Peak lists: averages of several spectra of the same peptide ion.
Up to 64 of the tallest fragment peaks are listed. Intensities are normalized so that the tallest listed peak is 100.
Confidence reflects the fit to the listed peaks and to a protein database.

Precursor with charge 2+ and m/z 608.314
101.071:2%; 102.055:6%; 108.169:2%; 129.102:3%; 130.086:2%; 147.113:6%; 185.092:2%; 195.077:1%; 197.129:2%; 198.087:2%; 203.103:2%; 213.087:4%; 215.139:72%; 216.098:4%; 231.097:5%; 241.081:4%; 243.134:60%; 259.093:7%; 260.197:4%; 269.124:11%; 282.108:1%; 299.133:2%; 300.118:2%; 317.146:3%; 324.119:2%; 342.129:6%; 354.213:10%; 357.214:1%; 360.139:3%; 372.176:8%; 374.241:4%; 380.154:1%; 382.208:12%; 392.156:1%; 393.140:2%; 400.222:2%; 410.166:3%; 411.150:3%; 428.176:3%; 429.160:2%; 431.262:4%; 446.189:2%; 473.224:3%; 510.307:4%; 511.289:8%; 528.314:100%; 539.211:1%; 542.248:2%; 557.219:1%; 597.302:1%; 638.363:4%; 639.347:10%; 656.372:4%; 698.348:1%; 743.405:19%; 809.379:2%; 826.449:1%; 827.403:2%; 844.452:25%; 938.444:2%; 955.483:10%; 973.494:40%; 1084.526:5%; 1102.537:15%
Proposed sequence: IEETSQPGNIK (prob. 99%)
Mods: none; Explained intensity: 89%; Bonds covered: 10 of 10; From protein: Glycerophosphodiester phosphodiesterase, periplasmic (glpQ, P09394); Residues: 285-295; Species: Escherichia coli; Order not fixed by the main ion series: none
Labelled peaks:
101.071:2% immonium Q; 102.055:6% immonium E; 108.169:2% n/a; 129.102:3% y1-H2O; 130.086:2% y1-NH3; 147.113:6% y1; 185.092:2% n/a; 195.077:1% n/a; 197.129:2% n/a; 198.087:2% SQ-H2O internal; 203.103:2% ET-CO internal; 213.087:4% ET-H2O internal; 215.139:72% a2; 216.098:4% SQ internal; 231.097:5% ET internal; 241.081:4% EE-H2O internal; 243.134:60% b2; 259.093:7% EE internal; 260.197:4% y2; 269.124:11% PGN internal; 282.108:1% n/a; 299.133:2% TSQ-H2O internal; 300.118:2% n/a; 317.146:3% TSQ internal; 324.119:2% n/a; 342.129:6% EET-H2O internal; 354.213:10% n/a; 357.214:1% y3-NH3; 360.139:3% EET internal; 372.176:8% b3; 374.241:4% y3; 380.154:1% n/a; 382.208:12% PGNI internal; 392.156:1% n/a; 393.140:2% n/a; 400.222:2% n/a; 410.166:3% n/a; 411.150:3% n/a; 428.176:3% n/a; 429.160:2% n/a; 431.262:4% y4; 446.189:2% ETSQ internal; 473.224:3% b4; 510.307:4% n/a; 511.289:8% y5-NH3; 528.314:100% y5; 539.211:1% n/a; 542.248:2% b5-H2O; 557.219:1% n/a; 597.302:1% n/a; 638.363:4% n/a; 639.347:10% y6-NH3; 656.372:4% y6; 698.348:1% n/a; 743.405:19% y7; 809.379:2% n/a; 826.449:1% y8-H2O; 827.403:2% n/a; 844.452:25% y8; 938.444:2% n/a; 955.483:10% y9-H2O; 973.494:40% y9; 1084.526:5% y10-H2O; 1102.537:15% y10

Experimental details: The sample originates from Escherichia coli. Which fragmentation method? HCD.